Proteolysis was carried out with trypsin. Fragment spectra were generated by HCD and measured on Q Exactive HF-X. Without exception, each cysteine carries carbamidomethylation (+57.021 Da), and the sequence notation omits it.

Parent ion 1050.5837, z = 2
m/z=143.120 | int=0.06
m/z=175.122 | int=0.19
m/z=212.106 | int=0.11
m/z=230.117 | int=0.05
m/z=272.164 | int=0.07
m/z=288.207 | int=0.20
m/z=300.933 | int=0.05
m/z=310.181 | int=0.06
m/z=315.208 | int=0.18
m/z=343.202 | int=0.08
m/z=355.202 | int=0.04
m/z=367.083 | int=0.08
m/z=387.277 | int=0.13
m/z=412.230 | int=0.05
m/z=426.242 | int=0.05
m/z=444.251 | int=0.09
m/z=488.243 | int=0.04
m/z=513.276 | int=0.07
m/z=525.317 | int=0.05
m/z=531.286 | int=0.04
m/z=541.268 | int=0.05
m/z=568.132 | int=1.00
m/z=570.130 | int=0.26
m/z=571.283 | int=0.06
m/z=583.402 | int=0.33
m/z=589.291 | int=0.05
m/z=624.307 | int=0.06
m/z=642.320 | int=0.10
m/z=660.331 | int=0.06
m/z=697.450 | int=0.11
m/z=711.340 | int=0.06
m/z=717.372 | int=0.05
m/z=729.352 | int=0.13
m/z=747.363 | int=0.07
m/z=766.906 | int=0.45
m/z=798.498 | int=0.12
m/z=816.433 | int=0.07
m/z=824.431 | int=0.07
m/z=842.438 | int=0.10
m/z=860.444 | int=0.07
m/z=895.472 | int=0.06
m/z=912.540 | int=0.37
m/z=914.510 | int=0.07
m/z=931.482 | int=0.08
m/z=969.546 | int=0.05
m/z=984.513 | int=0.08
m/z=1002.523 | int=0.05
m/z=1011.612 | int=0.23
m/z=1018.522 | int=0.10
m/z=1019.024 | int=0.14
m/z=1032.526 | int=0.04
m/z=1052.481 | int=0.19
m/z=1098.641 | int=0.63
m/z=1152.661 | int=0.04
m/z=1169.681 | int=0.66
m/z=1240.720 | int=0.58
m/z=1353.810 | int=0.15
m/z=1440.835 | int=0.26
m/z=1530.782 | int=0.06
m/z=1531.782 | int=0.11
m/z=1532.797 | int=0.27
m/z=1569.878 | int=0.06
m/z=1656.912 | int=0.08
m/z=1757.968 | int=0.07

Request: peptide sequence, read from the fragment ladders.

Neutral mass 2099.153 Da (precursor m/z 1050.5837, 2+).

We read the y series from the C-terminus, starting from water plus a proton (19.018):
y1 175.122: +156.104 = R
y2 288.207: +113.085 = L/I
y3 387.277: +99.070 = V
y5 583.402: +196.125 = a gap that could be P + V
y6 697.450: +114.048 = N
y7 798.498: +101.048 = T
y8 912.540: +114.042 = N
y9 1011.612: +99.072 = V
y10 1098.641: +87.029 = S
y11 1169.681: +71.040 = A
y12 1240.720: +71.039 = A
y13 1353.810: +113.090 = L/I
y14 1440.835: +87.025 = S
y15 1569.878: +129.043 = E
y16 1656.912: +87.034 = S
y17 1757.968: +101.056 = T
The whole peptide (MH+) lies 342.19 above the last y ion, matching a gap that could be R + W

Take a proton (1.007) as the start and read the b series from the N-terminus:
b 230.117: +229.110 = a gap that could be Q + T
b 343.202: +113.085 = L/I
b 444.251: +101.049 = T
b 531.286: +87.035 = S
b 660.331: +129.045 = E
b 747.363: +87.032 = S
b 860.444: +113.081 = L/I
b 931.482: +71.038 = A
b 1002.523: +71.041 = A

These singly charged ions give only part of the sequence: [229.110 Da]LTSESLAASVNTN[196.125 Da]VLR. Leu and Ile weigh the same, so both are written L.

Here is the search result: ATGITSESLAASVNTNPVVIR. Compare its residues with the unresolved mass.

The gap of 229.110 is ATG, calculated 229.106.
The gap of 196.125 is PV, calculated 196.121.
Calculated mass 2099.122 Da; observed 2099.153 Da.

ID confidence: very high, 99%
Marked peaks: 175.122 y1 | 288.207 y2 | 387.277 y3 | 583.402 y5 | 697.450 y6 | 798.498 y7 | 912.540 y8 | 1011.612 y9 | 1098.641 y10 | 1169.681 y11 | 1240.720 y12 | 1353.810 y13 | 1440.835 y14 | 1569.878 y15 | 1656.912 y16 | 1757.968 y17 | 230.117 b3 | 343.202 b4 | 444.251 b5 | 531.286 b6 | 660.331 b7 | 747.363 b8 | 860.444 b9 | 931.482 b10 | 1002.523 b11 | 1152.661 y11-NH3 | 212.106 b3-H2O | 426.242 b5-H2O | 513.276 b6-H2O | 642.320 b7-H2O | 729.352 b8-H2O | 842.438 b9-H2O | 984.513 b11-H2O | 315.208 a4 | 272.164 int TGI